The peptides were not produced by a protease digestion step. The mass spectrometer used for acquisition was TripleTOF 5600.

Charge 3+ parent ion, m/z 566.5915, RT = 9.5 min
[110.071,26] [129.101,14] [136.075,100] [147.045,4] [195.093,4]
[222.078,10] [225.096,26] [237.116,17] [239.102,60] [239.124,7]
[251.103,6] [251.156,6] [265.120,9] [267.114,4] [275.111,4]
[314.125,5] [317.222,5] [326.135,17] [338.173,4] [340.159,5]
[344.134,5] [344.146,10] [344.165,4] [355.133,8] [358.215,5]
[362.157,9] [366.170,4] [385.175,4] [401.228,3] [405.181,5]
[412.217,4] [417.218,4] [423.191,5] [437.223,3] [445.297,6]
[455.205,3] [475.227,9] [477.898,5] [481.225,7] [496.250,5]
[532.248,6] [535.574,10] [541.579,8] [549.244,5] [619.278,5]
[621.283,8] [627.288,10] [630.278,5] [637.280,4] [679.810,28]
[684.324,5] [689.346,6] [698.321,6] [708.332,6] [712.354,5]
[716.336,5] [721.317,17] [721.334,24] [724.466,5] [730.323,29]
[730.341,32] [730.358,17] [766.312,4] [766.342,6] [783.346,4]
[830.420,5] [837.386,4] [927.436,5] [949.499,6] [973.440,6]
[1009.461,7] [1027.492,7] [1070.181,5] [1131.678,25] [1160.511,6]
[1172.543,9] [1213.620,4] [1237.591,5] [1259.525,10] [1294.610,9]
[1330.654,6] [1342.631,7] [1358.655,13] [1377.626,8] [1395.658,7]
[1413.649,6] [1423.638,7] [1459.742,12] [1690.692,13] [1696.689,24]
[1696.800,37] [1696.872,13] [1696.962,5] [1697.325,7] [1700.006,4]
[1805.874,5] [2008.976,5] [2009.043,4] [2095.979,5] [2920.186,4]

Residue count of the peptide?
15 residues.

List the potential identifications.
  HSHLGSM(ox)KDYSVTYG (99%)

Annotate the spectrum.
- Imm-Y, 136.075
- y2+, 239.102
- b13++, 730.341
- b12++, 679.810
- b2+, 225.096
- Imm-H, 110.071
- b13-H2O++, 721.334
- b12+, 1358.655
- b3-H2O+, 344.146
- b11+, 1259.525
- b12-CH4SO+, 1294.610
- b4+, 475.227
- b3+, 362.157
- b10+, 1172.543
- b11-H2O++, 621.283
- b13-CH4SO+, 1395.658
- b9+, 1009.461
- b7+, 766.342
- b5+, 532.248
- b6+, 619.278
- LGSM(ox) internal, 405.181
- y3+, 340.159
- b11++, 630.278
- b8-CH4SO+, 830.420